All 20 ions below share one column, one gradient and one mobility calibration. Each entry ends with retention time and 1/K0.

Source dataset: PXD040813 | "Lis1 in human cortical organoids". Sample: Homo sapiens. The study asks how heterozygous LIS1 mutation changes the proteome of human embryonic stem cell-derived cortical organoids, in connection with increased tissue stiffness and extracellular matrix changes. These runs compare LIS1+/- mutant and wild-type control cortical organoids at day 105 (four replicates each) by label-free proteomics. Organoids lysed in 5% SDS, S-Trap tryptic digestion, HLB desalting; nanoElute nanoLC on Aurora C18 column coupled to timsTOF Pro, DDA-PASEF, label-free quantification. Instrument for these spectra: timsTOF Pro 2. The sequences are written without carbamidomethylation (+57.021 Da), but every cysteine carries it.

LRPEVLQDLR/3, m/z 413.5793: 39.5 min, 1/K0 0.712
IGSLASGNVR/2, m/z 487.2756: 17.2 min, 1/K0 0.792
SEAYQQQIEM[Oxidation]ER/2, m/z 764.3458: 21.9 min, 1/K0 0.961
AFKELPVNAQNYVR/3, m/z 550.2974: 43.3 min, 1/K0 0.796
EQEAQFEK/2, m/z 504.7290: 8.5 min, 1/K0 0.819
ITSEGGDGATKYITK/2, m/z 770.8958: 20.3 min, 1/K0 1.003
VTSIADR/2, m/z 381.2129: 7.1 min, 1/K0 0.699
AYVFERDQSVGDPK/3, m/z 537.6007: 27.1 min, 1/K0 0.781
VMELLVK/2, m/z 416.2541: 41.0 min, 1/K0 0.745
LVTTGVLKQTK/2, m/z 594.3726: 19.3 min, 1/K0 0.920
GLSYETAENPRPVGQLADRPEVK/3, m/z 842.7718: 39.1 min, 1/K0 0.928
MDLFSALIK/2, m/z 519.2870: 73.6 min, 1/K0 0.816
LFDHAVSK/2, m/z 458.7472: 13.9 min, 1/K0 0.783
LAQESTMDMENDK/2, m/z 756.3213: 22.4 min, 1/K0 0.950
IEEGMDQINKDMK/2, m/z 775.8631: 28.2 min, 1/K0 1.025
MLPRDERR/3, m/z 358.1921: 3.4 min, 1/K0 0.655
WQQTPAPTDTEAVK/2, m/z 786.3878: 29.5 min, 1/K0 0.976
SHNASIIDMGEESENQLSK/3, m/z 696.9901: 43.9 min, 1/K0 0.848
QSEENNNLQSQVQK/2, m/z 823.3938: 12.9 min, 1/K0 0.991
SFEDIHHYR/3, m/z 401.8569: 16.0 min, 1/K0 0.684